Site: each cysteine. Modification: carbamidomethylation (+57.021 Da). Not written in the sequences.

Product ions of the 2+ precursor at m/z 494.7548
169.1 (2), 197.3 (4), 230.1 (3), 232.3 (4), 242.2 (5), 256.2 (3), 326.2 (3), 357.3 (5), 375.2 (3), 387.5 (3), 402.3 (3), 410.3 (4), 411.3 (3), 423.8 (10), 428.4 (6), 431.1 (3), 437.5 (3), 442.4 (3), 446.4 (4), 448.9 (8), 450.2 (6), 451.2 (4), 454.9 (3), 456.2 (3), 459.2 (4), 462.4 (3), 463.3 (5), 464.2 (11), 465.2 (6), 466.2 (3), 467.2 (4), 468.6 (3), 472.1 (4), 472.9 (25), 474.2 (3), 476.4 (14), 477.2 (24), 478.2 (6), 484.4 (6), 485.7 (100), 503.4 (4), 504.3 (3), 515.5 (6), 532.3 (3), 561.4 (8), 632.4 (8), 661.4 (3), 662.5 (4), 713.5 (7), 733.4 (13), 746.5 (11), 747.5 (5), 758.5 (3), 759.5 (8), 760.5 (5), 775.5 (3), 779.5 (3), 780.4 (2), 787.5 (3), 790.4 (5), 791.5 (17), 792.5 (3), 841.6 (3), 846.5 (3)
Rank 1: AALTADAEAR
Probability correct: 99%
Mods: none
Elemental formula: C40H69N13O16
Matched intensity: 35%
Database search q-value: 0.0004
Protein's organism: Myxococcus xanthus
Residues the ladder does not order: E8-R10
What each peak is: y3 +EAR 375.2, y4 +A 446.4, y5 +D 561.4, y6 +A 632.4, y7 +T 733.4, y8 +L 846.5, y8 2+ 423.8, b3 +AAL 256.2, b5-H2O 410.3, parent-H2O 2+ 485.7

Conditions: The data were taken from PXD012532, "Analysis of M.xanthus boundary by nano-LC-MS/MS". Derived from Myxococcus xanthus DK 1622. Experimental condition: strain: DK1622; material: colony cells from interaction zone; medium: CTT agar (1.5%); pairing: wild type with wild type (non-boundary); genotype: wild type. Cleavage enzyme: trypsin. Measured on LTQ Orbitrap Velos (CID). Fragment masses are of low resolution, good to about 0.5 m/z.